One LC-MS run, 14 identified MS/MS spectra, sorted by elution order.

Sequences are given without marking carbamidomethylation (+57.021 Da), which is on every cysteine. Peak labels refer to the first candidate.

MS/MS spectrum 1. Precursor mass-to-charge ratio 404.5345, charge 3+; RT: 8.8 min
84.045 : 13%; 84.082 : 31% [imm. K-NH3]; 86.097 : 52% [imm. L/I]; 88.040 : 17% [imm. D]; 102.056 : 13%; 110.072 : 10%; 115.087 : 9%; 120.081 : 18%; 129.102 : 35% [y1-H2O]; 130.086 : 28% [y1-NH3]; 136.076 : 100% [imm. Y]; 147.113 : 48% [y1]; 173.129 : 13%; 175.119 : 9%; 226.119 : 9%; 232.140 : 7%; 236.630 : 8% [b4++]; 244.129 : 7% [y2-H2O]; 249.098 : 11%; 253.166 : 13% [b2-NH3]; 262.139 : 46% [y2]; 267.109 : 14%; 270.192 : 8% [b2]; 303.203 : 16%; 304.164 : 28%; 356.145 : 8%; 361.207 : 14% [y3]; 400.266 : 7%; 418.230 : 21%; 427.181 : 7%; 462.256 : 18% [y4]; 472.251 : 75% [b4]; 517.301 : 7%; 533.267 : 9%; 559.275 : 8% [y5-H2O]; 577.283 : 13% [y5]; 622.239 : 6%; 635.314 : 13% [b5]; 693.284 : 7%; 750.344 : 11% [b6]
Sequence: LRSDYDTVDK (very high, 99%)
Monoisotopic mass: 1210.5830 Da | Precursor error: -1.1 ppm | Explained intensity: 69% | Species: Myxococcus xanthus

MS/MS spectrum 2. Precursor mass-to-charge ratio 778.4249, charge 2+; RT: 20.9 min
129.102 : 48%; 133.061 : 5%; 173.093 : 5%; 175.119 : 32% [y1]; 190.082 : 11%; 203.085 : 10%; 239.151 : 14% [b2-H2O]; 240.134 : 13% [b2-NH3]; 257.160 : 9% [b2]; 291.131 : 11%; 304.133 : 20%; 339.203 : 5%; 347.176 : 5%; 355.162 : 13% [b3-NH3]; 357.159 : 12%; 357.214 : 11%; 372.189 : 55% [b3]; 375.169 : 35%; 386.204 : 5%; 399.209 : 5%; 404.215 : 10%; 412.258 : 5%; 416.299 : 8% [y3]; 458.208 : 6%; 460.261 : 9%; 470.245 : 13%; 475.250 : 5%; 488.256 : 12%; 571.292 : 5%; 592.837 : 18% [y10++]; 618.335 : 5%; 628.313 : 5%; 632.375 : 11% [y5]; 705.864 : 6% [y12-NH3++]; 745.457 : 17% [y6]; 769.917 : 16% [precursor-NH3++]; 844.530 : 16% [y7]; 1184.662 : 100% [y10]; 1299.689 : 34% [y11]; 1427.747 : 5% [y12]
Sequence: KQDPNEVISEIKR (very high, 99%)
Monoisotopic mass: 1554.8366 Da | Precursor error: -0.8 ppm | Explained intensity: 58% | Species: Myxococcus xanthus

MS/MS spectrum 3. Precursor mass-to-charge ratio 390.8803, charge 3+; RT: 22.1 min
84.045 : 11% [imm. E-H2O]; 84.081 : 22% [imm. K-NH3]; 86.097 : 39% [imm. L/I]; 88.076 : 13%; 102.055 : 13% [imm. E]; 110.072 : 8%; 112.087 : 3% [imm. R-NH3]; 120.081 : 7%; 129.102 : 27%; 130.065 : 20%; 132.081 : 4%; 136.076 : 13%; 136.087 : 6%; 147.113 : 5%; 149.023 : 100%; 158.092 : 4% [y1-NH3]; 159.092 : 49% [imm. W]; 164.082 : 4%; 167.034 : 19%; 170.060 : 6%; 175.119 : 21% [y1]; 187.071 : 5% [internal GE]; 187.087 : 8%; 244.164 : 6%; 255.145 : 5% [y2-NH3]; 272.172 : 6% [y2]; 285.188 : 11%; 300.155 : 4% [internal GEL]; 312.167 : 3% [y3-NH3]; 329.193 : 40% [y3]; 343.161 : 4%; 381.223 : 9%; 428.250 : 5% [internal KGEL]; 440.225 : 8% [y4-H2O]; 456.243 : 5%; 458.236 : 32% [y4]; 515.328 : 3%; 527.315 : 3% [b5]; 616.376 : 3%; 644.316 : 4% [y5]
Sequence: VKGELWEGPR (very high, 99%)
Monoisotopic mass: 1169.6193 Da | Precursor error: -0.2 ppm | Explained intensity: 50% | Species: Myxococcus xanthus

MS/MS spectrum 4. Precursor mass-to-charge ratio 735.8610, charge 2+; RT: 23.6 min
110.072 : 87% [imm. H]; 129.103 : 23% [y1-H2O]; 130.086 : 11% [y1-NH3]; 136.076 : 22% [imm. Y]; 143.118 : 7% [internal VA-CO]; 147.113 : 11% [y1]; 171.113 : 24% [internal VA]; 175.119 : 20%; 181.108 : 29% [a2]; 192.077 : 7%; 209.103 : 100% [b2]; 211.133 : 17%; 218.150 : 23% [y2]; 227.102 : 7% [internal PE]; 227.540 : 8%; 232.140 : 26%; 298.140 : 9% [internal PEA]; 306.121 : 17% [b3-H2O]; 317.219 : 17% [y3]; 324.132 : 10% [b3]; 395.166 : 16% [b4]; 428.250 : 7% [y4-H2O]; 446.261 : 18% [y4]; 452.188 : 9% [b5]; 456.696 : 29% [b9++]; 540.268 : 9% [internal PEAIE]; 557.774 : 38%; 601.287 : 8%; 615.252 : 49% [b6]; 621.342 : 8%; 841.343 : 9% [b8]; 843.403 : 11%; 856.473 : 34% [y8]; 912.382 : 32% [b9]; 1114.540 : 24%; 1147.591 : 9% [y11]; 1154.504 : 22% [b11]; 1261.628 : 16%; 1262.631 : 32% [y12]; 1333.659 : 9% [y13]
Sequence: HADAGYPEAIEVAK (high, 90%)
Monoisotopic mass: 1469.7151 Da | Precursor error: -5.2 ppm | Explained intensity: 79% | Species: Myxococcus xanthus

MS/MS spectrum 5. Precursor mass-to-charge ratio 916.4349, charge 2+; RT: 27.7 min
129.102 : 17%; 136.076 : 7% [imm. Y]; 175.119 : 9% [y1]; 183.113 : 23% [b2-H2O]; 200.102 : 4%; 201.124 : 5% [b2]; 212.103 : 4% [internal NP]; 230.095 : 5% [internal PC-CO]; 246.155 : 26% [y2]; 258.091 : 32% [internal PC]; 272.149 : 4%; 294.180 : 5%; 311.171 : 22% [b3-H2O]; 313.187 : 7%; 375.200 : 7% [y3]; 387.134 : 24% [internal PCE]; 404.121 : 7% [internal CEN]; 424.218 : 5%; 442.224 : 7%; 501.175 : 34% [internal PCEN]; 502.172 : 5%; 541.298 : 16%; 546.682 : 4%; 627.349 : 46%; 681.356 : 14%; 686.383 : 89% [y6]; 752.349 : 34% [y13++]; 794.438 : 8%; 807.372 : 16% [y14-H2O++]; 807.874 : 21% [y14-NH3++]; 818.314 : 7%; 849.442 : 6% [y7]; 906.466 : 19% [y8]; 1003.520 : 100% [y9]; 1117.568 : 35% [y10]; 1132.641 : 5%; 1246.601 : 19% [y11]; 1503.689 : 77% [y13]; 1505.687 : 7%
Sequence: VTQPCENPGYPTLEAR (very high, 99%)
Monoisotopic mass: 1830.8570 Da | Precursor error: -1.0 ppm | Explained intensity: 79% | Species: Myxococcus xanthus

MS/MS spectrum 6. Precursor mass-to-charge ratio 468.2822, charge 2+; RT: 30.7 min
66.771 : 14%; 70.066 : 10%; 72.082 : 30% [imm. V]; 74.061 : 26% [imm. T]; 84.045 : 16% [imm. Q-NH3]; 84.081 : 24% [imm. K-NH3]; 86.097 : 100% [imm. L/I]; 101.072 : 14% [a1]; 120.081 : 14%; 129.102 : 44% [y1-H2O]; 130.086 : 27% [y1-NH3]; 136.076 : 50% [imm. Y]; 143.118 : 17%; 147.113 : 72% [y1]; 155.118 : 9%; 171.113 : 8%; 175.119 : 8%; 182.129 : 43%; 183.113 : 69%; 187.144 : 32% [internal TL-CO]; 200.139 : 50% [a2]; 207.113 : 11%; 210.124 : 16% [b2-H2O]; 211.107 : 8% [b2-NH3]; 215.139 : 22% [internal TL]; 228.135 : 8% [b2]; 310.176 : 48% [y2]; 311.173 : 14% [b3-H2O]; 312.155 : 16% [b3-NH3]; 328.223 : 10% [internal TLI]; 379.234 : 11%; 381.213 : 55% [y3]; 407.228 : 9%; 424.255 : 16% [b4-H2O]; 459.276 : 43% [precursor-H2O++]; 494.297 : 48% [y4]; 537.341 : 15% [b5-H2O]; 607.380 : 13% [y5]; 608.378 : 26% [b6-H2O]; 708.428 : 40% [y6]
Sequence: QVTLIAYK (very high, 99%)
Monoisotopic mass: 934.5488 Da | Precursor error: +1.2 ppm | Explained intensity: 80% | Species: Myxococcus xanthus

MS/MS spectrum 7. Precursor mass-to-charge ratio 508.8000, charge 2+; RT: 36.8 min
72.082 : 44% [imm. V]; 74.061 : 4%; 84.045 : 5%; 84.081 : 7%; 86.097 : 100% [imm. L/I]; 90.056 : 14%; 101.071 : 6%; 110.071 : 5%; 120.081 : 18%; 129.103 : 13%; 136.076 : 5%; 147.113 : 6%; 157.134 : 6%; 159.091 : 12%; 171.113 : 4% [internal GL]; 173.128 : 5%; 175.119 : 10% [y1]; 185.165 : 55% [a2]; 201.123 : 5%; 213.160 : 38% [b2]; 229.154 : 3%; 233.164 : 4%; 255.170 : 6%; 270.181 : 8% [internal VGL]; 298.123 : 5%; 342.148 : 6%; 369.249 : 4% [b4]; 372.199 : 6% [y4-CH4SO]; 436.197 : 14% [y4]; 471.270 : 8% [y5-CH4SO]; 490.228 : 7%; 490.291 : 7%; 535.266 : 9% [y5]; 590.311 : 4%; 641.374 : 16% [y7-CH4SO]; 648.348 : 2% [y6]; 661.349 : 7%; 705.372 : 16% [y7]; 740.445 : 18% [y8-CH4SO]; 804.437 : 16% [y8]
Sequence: LVVGLVGM[+15.9949]GR (very high, 99%)
Monoisotopic mass: 1015.5848 Da | Precursor error: +0.6 ppm | Explained intensity: 70% | Species: Myxococcus xanthus

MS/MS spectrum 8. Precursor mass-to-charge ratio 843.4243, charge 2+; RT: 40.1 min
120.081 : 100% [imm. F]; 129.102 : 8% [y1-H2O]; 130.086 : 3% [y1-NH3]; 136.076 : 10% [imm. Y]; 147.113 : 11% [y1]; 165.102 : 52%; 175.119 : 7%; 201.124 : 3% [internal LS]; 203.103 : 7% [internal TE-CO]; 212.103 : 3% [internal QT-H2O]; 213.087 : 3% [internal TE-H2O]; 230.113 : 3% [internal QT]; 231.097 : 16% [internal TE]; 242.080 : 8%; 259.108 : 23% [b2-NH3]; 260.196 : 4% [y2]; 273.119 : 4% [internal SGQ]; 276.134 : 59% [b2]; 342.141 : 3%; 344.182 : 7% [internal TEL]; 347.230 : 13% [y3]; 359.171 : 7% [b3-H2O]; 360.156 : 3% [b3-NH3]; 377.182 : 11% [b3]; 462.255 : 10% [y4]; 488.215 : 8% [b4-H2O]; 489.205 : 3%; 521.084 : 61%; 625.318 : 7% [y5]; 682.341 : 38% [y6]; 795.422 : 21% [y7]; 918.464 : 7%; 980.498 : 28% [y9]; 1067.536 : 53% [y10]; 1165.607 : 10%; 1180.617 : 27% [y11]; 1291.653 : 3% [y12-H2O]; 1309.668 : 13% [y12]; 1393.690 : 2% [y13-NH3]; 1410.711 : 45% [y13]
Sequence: FQTELSGQIGYDSLK (very high, 99%)
Monoisotopic mass: 1684.8308 Da | Precursor error: +1.9 ppm | Explained intensity: 79% | Species: Myxococcus xanthus

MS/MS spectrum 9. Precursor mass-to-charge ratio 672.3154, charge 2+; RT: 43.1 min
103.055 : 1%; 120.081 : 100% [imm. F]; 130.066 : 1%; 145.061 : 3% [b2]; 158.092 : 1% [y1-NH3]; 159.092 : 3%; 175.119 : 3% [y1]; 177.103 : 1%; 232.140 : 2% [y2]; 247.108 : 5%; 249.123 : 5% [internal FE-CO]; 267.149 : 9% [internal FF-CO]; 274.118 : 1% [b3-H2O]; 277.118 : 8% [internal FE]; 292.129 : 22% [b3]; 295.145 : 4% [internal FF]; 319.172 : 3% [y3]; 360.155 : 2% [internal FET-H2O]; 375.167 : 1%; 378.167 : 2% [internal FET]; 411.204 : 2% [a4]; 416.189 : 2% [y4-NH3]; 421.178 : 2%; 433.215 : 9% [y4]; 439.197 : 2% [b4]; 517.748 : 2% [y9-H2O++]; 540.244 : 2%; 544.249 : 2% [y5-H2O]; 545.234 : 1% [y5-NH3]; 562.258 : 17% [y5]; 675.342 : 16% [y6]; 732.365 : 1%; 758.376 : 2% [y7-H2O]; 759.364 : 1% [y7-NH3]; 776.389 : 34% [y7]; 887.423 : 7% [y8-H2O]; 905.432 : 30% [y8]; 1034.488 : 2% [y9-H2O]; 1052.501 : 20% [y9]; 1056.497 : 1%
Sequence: SGFFETLENSGR (very high, 99%)
Monoisotopic mass: 1342.6153 Da | Precursor error: +0.7 ppm | Explained intensity: 94% | Species: Myxococcus xanthus

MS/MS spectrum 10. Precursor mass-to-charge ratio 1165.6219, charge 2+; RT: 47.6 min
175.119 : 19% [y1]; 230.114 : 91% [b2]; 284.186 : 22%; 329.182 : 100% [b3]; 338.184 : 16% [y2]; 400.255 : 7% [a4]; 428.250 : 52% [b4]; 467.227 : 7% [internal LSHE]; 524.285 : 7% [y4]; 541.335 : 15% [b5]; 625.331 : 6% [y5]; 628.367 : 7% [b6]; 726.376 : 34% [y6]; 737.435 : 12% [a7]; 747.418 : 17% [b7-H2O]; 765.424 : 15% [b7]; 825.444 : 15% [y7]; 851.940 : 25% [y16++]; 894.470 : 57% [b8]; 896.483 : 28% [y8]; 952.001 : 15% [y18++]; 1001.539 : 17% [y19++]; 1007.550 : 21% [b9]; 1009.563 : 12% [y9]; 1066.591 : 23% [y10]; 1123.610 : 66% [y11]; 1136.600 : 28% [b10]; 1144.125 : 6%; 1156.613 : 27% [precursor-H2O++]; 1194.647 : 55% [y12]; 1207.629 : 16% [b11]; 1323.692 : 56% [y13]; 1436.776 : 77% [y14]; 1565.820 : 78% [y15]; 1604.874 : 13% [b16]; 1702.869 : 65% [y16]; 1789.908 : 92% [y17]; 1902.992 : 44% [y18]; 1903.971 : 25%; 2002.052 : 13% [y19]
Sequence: TQVVLSHELEAGGLAVTTSVYR (very high, 99%)
Monoisotopic mass: 2329.2278 Da | Precursor error: +0.6 ppm | Explained intensity: 96% | Species: Myxococcus xanthus

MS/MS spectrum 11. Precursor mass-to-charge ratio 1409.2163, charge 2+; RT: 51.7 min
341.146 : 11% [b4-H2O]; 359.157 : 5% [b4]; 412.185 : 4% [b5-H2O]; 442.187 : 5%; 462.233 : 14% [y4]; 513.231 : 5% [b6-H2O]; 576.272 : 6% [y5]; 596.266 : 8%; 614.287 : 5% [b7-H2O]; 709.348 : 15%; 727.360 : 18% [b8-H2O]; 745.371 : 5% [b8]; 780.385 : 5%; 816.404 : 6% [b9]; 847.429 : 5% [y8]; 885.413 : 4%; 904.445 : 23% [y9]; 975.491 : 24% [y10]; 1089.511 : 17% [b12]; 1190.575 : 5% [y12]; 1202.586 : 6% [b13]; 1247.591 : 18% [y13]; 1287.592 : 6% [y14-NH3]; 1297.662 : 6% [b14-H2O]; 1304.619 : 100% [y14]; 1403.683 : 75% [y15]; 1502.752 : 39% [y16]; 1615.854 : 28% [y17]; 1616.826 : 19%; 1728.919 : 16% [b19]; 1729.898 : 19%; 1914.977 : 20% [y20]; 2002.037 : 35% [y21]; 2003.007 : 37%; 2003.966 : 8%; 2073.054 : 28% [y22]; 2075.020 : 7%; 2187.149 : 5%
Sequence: ADATATTLASGELLVVGGTNAGGTLNSAER (very high, 99%)
Monoisotopic mass: 2816.4152 Da | Precursor error: +1.0 ppm | Explained intensity: 80% | Species: Myxococcus xanthus

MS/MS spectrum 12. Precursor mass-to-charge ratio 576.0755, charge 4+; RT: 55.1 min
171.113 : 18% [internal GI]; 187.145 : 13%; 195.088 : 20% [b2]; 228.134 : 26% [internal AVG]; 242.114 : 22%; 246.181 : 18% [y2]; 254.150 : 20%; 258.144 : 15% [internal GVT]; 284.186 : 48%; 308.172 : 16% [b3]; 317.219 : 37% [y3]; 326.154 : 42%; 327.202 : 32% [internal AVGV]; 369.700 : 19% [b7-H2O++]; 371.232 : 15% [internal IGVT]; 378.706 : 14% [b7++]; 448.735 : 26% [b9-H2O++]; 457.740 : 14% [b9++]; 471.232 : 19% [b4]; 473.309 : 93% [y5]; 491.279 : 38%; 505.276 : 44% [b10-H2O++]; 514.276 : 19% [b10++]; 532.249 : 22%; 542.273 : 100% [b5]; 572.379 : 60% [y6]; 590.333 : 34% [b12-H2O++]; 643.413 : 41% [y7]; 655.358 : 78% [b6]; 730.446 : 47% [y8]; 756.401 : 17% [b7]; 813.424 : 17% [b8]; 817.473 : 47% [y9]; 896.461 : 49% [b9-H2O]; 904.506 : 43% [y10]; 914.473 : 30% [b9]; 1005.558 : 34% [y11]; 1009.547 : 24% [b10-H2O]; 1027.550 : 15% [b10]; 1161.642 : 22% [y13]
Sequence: HGIYALTGTIIGVTSSSAVGVAVK (very high, 99%)
Monoisotopic mass: 2300.2740 Da | Precursor error: -0.5 ppm | Explained intensity: 84% | Species: Myxococcus xanthus

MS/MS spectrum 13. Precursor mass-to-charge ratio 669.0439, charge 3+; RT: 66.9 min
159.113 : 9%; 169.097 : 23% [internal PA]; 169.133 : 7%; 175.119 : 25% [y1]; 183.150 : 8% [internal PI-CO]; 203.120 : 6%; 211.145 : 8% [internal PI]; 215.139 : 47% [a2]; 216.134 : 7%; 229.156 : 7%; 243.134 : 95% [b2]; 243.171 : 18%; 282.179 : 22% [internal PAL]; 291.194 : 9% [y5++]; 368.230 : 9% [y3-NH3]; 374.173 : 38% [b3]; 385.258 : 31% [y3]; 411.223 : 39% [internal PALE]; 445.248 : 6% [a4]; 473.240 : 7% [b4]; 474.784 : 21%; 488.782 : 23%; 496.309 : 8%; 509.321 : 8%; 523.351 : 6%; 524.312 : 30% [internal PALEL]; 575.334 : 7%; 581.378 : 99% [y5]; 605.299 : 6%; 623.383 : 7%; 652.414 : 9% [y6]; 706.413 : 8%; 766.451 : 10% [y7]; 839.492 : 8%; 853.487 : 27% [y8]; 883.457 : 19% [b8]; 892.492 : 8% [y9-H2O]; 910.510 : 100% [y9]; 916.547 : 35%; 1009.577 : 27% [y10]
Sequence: LEMVPALELVGSNAPVPIR (very high, 99%)
Monoisotopic mass: 2004.1078 Da | Precursor error: +1.0 ppm | Explained intensity: 78% | Species: Myxococcus xanthus

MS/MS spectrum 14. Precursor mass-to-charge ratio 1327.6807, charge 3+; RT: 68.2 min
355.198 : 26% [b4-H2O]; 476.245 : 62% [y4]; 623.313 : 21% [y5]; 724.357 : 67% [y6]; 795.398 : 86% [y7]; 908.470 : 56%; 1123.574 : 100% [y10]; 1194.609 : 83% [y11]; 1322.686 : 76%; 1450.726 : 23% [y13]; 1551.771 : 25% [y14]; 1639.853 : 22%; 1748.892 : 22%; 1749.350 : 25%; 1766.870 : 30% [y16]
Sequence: LTGTLTSEATTLAHLQSFLTQTNTQQASQLATFTAER (high, 90%)
Monoisotopic mass: 3980.0127 Da | Precursor error: +1.9 ppm | Explained intensity: 72% | Species: Myxococcus xanthus

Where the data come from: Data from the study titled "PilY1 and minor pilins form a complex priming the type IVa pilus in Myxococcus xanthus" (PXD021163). Sample from Myxococcus xanthus DK 1622. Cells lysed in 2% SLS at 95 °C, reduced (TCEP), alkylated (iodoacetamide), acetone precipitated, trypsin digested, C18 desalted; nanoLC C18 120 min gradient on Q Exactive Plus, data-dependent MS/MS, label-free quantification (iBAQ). Sample details: strain: DK1622 derivative. Enzymatic digestion was performed using trypsin.